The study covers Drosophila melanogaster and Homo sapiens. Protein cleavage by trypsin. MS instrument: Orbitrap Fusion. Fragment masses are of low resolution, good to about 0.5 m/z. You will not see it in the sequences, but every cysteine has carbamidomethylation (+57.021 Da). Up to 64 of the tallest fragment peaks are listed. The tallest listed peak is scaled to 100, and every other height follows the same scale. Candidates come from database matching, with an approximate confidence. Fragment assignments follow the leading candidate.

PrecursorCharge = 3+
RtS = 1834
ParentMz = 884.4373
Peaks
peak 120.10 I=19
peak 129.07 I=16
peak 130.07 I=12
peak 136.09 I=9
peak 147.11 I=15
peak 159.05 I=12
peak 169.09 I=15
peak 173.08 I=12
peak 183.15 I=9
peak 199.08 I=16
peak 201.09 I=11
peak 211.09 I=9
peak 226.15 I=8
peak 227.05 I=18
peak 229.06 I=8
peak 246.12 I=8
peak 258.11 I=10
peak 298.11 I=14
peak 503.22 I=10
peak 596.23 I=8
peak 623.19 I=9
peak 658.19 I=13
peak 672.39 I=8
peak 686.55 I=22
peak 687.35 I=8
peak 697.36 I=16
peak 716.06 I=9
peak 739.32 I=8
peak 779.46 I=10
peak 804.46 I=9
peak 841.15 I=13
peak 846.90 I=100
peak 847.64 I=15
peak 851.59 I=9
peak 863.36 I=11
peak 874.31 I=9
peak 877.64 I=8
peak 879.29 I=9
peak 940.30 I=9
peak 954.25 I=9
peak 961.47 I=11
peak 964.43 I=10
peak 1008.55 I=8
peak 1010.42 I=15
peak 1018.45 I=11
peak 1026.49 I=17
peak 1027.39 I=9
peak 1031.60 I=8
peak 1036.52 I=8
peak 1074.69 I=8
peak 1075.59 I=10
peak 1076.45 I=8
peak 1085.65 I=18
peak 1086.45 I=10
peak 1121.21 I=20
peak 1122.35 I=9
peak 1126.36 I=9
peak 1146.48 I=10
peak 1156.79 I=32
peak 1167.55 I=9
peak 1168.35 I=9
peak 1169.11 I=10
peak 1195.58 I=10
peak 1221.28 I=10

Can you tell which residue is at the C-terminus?
Lysine, i.e. K.

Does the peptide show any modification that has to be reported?
None.

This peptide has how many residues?
22 residues.

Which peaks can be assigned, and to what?
147.11  y_1 +K
246.12  y_2 +V
503.22  y_4 +WA
1195.58  y_9
964.43  y_15++
1085.65  y_17++ +NE
1121.21  y_18++ +A
1156.79  y_19++ +A
1221.28  y_20++ +E
846.90  y_21+++ +P
211.09  b_2 +IP
596.23  b_6
779.46  b_14++
954.25  b_16++ +YW
1010.42  b_17++ +L
1168.35  b_19++ +EW
129.07  y_1-H2O
229.06  y_2-NH3
183.15  a_2
697.36  a_7
136.09  immonium Y
159.05  immonium W

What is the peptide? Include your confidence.
IPEAANEWTHAHVTYWLEWAVK
Confidence: 0.99

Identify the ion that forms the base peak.
At m/z 846.90: y_21+++, corresponding to the last 21 residues (PEAANEWTHAHVTYWLEWAVK), charge 3+.

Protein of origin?
DNA-binding protein Ets97D (Ets97D, Q04688, Drosophila melanogaster), residues 198 to 219.

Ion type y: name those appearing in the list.
y1, y2, y4, y9, y15, y17, y18, y19, y20 and y21.